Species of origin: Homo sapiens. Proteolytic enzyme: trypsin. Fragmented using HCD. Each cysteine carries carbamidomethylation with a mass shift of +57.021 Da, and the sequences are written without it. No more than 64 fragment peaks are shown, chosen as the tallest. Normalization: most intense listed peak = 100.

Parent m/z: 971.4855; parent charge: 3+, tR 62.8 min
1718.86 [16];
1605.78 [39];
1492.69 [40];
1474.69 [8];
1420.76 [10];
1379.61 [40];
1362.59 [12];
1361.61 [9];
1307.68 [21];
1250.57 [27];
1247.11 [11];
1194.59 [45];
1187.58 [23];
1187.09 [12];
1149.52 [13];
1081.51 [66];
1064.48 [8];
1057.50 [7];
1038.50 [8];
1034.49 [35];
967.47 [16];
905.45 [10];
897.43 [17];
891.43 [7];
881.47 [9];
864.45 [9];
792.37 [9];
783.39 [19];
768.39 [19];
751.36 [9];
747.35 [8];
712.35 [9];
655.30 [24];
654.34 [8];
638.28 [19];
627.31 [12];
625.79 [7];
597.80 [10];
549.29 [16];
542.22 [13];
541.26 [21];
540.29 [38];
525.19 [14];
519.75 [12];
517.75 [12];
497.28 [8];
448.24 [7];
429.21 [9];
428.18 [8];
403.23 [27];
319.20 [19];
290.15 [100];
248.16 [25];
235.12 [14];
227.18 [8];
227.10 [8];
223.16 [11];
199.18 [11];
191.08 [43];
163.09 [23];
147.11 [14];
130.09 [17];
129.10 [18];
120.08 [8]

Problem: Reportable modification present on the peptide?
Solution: Yes, as follows: carbamylation on the N-terminus.

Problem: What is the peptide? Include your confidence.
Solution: [Carbamyl]-FVIHPESNNLIIIETDHNAYTEATK
How sure: very high

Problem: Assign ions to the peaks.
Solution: {"120.08": "imm F", "129.10": "y1-H2O", "130.09": "y1-NH3", "147.11": "y1", "163.09": "a1", "191.08": "b1", "199.18": "internal LI-CO", "227.10": "internal PE", "227.18": "internal LI", "235.12": "internal HP", "248.16": "y2", "290.15": "b2", "319.20": "y3", "403.23": "b3", "428.18": "internal PESN", "429.21": "internal SNNL", "448.24": "y4", "517.75": "y9++", "540.29": "b4", "541.26": "b9++", "542.22": "internal PESNN", "549.29": "y5", "597.80": "b10++", "625.79": "y11++", "654.34": "b11++", "655.30": "internal PESNNL", "712.35": "y6", "783.39": "y7", "897.43": "y8", "967.47": "b8", "1034.49": "y9", "1064.48": "b9-NH3", "1081.51": "b9", "1149.52": "y10", "1187.09": "y21++", "1187.58": "y21++ M+1", "1194.59": "b10", "1247.11": "y22-NH3++", "1250.57": "y11", "1307.68": "b11", "1361.61": "y12-H2O", "1362.59": "y12-NH3", "1379.61": "y12", "1420.76": "b12", "1474.69": "y13-H2O", "1492.69": "y13", "1605.78": "y14", "1718.86": "y15"}